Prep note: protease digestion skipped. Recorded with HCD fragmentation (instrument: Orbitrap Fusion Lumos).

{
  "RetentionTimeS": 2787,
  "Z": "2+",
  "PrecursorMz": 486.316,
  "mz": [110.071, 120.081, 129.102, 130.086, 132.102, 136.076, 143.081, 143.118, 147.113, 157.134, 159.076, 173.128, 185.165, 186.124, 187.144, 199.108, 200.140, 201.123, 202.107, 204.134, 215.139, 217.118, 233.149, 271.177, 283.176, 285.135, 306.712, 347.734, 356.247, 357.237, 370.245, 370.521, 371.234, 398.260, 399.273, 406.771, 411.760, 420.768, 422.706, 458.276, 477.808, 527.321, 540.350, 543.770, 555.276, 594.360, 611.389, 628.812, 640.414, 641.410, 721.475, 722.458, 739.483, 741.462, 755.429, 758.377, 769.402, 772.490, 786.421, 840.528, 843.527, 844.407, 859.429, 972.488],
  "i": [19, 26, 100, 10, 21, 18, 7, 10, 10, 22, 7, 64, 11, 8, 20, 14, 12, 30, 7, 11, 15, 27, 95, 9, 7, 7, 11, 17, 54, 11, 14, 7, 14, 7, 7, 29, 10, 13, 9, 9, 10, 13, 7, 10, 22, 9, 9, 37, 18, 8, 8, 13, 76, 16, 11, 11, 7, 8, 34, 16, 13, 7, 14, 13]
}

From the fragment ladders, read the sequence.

The precursor has m/z 486.316 and charge 2+, which gives a neutral mass of 970.617 Da.

Series: y; read from: C-terminus; start: water plus a proton (19.018):
y1 132.102: +113.084 = L/I
y2 233.149: +101.047 = T
y(n) 772.490: +539.341 = a stretch of undetermined residues
y(n) 843.527: +71.037 = A
End of the y ladder to MH+: 128.10 = K

b-ion ladder, read starting at the N-terminus, from a single proton (1.007):
b2 200.140: +199.133 = a mass that would fit A + K
b3 271.177: +71.037 = A
b4 399.273: +128.096 = K
b6 640.414: +241.141 = a mass that would fit L/I + Q
b7 739.483: +99.069 = V
b8 840.528: +101.045 = T
Subtract the last b ion from the whole peptide (MH+, less water): 113.09 = L/I

These singly charged ions give only part of the sequence: KAAK<241.141>VTL. Leu and Ile weigh the same, so both are written L.

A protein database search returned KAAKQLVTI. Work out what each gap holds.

- QL: calculated 241.143, observed 241.141
The whole peptide comes to 970.618 Da, against 970.617 measured.

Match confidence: very strong
Interpreted peaks: {"y1": 132.10, "y2": 233.15, "y7": 772.49, "y8": 843.53, "b2": 200.14, "b3": 271.18, "b4": 399.27, "b6": 640.41, "b7": 739.48, "b7++": 370.25, "b8": 840.53, "b8++": 420.77, "y2-H2O": 215.14, "b7-H2O": 721.48, "b7-NH3": 722.46, "b8-H2O++": 411.76, "precursor-NH3++": 477.81}